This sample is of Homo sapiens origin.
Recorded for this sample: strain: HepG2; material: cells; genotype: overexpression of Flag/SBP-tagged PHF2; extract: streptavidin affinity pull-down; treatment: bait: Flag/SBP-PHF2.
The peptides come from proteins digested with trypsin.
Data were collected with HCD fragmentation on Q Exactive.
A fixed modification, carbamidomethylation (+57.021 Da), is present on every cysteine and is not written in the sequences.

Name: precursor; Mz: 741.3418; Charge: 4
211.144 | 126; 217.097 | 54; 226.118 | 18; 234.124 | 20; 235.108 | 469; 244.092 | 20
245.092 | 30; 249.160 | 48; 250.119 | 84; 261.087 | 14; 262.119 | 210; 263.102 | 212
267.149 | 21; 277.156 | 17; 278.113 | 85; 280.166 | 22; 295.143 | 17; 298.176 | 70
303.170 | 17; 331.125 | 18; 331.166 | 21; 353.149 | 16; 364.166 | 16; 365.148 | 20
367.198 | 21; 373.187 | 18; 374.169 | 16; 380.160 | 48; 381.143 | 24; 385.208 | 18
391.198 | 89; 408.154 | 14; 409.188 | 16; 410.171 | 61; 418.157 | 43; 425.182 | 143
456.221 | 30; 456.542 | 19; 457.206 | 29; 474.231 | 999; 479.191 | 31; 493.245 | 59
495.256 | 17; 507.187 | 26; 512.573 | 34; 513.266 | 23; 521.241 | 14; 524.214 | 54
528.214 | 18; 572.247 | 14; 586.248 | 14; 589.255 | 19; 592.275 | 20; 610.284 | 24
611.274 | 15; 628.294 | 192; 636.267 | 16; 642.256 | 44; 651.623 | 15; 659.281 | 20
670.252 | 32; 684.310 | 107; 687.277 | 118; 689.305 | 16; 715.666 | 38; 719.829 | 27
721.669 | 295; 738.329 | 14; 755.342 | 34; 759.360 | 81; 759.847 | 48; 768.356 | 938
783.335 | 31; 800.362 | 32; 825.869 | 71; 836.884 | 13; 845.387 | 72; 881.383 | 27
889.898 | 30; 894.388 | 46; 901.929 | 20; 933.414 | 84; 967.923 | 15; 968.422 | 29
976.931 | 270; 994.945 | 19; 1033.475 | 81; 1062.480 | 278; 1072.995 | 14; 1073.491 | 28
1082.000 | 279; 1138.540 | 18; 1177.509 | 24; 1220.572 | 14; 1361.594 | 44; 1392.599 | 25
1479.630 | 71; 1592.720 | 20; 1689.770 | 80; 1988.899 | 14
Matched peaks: 211.144 internal LP; 234.124 internal FN-28; 235.108 a(2); 244.092 internal QD; 245.092 b(2)-18; 249.160 internal YL-28; 250.119 internal NY-28; 262.119 internal FN; 263.102 b(2); 267.149 internal FF-28; 277.156 internal YL; 278.113 internal NY; 280.166 internal PLS-18; 295.143 internal FF; 298.176 internal PLS; 331.125 internal SQD; 385.208 internal PLSS; 391.198 internal NYL; 409.188 internal FFN; 410.171 b(3); 418.157 internal SSQD; 425.182 internal FNY; 456.221 y(4)-18; 456.542 y(11)^3; 457.206 y(4)-17; 474.231 y(4); 507.187 b(4)-17; 512.573 y(13)^3; 513.266 internal PLSSQ; 524.214 b(4); 572.247 internal FFNY; 586.248 y(9)^2; 589.255 y(5); 628.294 internal PLSSQD; 651.623 y(17)^3; 659.281 a(5); 670.252 b(5)-17; 684.310 y(11)^2; 687.277 b(5); 719.829 y(12)^2; 721.669 y(19)^3; 759.360 y(20)^3; 759.847 y(13)-17^2; 768.356 y(13)^2; 783.335 b(6)-17; 800.362 b(6); 825.869 y(14)^2; 881.383 y(15)-17^2; 889.898 y(15)^2; 933.414 y(16)^2; 967.923 y(17)-18^2; 968.422 y(17)-17^2; 976.931 y(17)^2; 1033.475 y(18)^2; 1072.995 y(19)-18^2; 1073.491 y(19)-17^2; 1082.000 y(19)^2; 1138.540 y(20)^2
Call: DFFNYLPLSSQDPAPVRECHDPSDR - very high
Mods: only the fixed ones; Monoisotopic mass: 2961.3352 Da; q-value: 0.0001; From protein: Propionyl-CoA carboxylase beta chain, mitochondrial (PCCB, P05166); Position in protein: 273-297; Order not shown by the fragments: D1-F2, P15-V16, R17-H20, P22-R25